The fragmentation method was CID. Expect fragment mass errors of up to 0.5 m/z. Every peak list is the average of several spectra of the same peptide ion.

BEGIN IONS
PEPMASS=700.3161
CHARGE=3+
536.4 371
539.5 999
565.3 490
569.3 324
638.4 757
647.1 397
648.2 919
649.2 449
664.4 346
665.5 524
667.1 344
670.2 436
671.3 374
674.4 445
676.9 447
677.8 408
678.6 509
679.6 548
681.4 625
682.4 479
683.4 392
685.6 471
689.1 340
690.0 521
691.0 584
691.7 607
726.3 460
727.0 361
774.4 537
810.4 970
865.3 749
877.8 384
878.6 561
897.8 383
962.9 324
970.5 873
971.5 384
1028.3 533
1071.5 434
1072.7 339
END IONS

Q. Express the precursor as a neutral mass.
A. It is 2097.926 Da, since (m/z − 1.00728) × 3 gives that value.

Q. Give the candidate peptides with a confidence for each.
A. (itraq8)-GGNDGC(cam)YTC(cam)GDVGHVAR (confidence 99%)

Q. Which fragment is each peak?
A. 536.4: y10++ | 539.5: y5+ | 565.3: b8++ | 638.4: y6+ | 648.2: b4+ | 649.2: b4+ M+1 | 726.3: y13++ | 810.4: y8+ | 865.3: b6+ | 877.8: b14++ | 962.9: b16++ | 970.5: y9+ | 971.5: y9+ M+1 | 1071.5: y10+ | 1072.7: y10+ M+1

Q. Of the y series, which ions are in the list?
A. y5, y6, y8, y9, y10 and y13.